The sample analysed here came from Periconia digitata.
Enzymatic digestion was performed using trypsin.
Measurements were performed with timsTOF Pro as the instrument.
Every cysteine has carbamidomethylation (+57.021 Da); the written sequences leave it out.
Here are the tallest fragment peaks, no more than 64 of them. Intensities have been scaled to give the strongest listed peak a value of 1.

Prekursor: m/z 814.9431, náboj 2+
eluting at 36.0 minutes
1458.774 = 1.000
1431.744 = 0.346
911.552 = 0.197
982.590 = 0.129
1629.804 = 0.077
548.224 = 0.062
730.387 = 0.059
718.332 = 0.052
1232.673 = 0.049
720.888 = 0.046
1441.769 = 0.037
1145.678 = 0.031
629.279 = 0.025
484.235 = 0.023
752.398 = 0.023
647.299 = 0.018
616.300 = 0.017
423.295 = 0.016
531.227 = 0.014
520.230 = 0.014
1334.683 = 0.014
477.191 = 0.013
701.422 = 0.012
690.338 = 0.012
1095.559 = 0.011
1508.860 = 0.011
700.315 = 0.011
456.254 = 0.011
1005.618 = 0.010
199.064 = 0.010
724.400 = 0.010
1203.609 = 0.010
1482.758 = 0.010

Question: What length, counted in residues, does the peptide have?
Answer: Residues: 15.

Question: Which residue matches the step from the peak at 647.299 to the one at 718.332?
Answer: The two peaks differ by 71.033; this matches alanine (A), residue mass 71.037.

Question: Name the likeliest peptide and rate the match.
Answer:
  GLPESYAPLLVDNIK (secure)

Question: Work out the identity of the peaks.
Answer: 701.422 -> y6, 911.552 -> y8, 982.590 -> y9, 1145.678 -> y10, 1232.673 -> y11, 1458.774 -> y13, 484.235 -> b5, 647.299 -> b6, 718.332 -> b7, 1482.758 -> b14, 1441.769 -> y13-NH3, 720.888 -> y13-H2O++, 629.279 -> b6-H2O, 700.315 -> b7-H2O, 690.338 -> a7, 423.295 -> internal PLLV, 477.191 -> internal PESY